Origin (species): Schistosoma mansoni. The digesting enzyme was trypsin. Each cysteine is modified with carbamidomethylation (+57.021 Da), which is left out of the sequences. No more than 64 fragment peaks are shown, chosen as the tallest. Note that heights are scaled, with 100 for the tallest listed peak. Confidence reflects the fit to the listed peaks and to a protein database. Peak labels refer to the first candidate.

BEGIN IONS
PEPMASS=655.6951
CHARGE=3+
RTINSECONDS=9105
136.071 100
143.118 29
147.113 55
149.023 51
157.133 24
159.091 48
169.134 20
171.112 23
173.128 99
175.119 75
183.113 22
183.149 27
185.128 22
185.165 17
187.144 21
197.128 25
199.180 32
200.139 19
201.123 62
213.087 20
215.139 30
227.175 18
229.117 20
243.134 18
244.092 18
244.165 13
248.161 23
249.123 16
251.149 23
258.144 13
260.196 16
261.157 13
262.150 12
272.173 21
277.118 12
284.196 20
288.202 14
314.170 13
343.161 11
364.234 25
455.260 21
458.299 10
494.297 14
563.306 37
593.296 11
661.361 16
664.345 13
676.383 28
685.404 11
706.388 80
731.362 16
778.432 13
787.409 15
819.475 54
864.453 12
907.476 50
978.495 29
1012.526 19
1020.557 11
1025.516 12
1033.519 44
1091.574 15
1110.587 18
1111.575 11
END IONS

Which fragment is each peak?
y1 = 147.113, y2 = 248.161, y5 = 563.306, y6 = 676.383, y10 = 1033.519, b2 = 227.175, b3 = 364.234, b6 = 706.388, b7 = 819.475, a2 = 199.180, internal-LLG = 284.196, internal-LDN = 343.161

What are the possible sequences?
ILHLDNLLGGDQLSDITK [confident]